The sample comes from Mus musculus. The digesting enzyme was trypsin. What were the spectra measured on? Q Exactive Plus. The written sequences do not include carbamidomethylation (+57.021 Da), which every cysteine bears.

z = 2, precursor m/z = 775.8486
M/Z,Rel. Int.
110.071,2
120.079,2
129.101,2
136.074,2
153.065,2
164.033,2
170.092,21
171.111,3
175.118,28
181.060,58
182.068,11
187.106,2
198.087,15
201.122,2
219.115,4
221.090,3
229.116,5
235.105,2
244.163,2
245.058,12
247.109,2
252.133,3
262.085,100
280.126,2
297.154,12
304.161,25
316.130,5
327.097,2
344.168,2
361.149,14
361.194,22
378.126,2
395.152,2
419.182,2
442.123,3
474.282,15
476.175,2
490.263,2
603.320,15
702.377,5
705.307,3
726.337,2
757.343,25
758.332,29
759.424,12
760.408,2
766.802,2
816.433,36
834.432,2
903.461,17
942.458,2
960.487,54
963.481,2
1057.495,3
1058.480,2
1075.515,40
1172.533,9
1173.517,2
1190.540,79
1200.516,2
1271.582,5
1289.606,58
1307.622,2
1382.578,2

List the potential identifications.
NM[+15.9949]VDDGSGGVEIWR
Match confidence: 99%
Close rivals: none in contention

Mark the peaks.
175.118: y1
198.087: b2-64
201.122: internal VE-28
219.115: internal M[+15.9949]V-28
229.116: internal VE
245.058: b2-17
247.109: internal M[+15.9949]V
262.085: b2
297.154: b3-64
344.168: y2-17
361.149: b3
361.194: y2
474.282: y3
476.175: b4
603.320: y4
759.424: y6
816.433: y7
903.461: y8
960.487: y9
1057.495: y10-18
1058.480: y10-17
1075.515: y10
1172.533: y11-18
1173.517: y11-17
1190.540: y11
1271.582: y12-18
1289.606: y12

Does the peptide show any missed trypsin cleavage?
No site was missed.

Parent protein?
Scinderin (Scin, Q60604), residues 389 to 402.